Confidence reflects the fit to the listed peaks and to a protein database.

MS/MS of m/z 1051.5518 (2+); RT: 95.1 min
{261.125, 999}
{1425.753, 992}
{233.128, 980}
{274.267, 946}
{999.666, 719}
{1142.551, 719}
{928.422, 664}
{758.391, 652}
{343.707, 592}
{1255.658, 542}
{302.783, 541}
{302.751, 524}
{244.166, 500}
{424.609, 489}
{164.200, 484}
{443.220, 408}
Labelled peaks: 1425.753 y12, 1142.551 y9, 928.422 y7, 1255.658 y10, 244.166 y2
Candidates, best first:
- GFLPYVGIITIFMNEYPK | 0.90
Elemental formula: C103H152N20O25S
Monoisotopic mass: 2101.0958 Da
Share of listed intensity explained: 32%
Bonds covered: 5 of 17
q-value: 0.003
Neutral mass: 2101.089 Da
Residues the ladder does not order: G1-V6, G7-I8, T10-I11, F12-Y16, P17-K18

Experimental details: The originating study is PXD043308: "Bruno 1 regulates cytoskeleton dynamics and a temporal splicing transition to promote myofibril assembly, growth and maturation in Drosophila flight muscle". The biological source of the sample is Drosophila melanogaster. The sample: material: flight muscle. Proteins were digested with trypsin. Recorded with HCD fragmentation (instrument: Q Exactive HF).